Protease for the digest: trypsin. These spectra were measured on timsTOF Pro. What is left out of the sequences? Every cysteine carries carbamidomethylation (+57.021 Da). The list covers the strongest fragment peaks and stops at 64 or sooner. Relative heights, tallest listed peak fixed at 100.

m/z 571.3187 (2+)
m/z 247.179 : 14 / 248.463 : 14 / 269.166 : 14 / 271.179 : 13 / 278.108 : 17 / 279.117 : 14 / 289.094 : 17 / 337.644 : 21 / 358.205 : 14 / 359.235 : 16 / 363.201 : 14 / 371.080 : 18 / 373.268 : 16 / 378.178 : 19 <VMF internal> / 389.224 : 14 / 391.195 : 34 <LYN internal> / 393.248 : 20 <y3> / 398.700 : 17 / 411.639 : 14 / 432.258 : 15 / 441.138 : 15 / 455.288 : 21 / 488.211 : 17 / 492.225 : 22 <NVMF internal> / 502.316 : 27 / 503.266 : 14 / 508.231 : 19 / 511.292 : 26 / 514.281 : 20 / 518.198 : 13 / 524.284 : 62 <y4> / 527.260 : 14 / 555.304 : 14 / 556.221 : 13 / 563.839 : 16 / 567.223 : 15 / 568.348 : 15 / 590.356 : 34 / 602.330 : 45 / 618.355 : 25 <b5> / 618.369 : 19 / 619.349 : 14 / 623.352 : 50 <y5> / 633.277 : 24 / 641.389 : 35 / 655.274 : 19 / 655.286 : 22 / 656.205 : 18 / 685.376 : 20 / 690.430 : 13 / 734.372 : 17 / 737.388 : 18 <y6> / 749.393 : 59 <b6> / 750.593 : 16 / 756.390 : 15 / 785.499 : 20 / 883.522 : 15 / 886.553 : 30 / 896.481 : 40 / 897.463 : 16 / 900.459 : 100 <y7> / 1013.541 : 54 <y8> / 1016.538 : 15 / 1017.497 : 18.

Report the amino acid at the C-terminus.
Lysine (K).

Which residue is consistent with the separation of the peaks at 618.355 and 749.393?
Gap: 131.038 | Match: methionine (M) | Residue mass: 131.040

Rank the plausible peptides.
KLYNVMFVK (confidence 99%)

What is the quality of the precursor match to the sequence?
The deviation from the calculated m/z of 571.3255 is -12.0 ppm.

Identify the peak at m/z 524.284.
It is y4 at m/z 524.284: the last 4 residues (MFVK), charge 1+.

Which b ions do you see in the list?
b5 and b6.

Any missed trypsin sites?
1; cleavage was missed after K1.